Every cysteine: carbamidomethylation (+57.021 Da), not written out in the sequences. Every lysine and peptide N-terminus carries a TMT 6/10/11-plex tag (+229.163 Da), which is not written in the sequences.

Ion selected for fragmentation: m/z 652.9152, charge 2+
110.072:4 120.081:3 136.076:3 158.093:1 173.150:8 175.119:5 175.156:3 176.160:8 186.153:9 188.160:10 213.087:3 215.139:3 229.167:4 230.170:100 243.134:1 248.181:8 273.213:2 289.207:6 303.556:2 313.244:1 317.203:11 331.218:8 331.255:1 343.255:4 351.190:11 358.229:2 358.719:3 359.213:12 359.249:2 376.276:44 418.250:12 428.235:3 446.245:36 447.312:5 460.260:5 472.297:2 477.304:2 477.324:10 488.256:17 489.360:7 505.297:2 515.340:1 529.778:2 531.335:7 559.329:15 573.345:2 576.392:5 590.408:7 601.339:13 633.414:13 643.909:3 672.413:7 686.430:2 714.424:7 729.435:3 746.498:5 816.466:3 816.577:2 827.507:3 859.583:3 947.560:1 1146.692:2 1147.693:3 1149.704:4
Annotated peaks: 230.17 (intact tag); 289.21 (a1); 317.20 (b1); 359.25 (y1-NH3); 376.28 (y1); 418.25 (a2); 428.24 (b2-H2O); 446.25 (b2); 489.36 (y2); 531.34 (a3); 559.33 (b3); 576.39 (y3); 633.41 (y4); 643.91 (precursor-H2O²⁺); 672.41 (b4); 729.44 (b5); 746.50 (y5); 816.47 (b6); 859.58 (y6)
Rank 1: SEILGSLK
Match confidence: very strong
Not ruled out: none
Elemental formula: C53[13C]8H107N11[15N]2O17; Calculated monoisotopic mass: 1303.8117 Da; Backbone bonds with an ion: 7 of 7; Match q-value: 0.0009; Stretches of unproven order: none

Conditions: Sample from Emiliania huxleyi. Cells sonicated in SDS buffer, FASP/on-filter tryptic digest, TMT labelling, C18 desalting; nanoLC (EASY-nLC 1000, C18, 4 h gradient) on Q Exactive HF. Digest: trypsin. For these measurements the instrument was Q Exactive HF and fragmentation was done by HCD.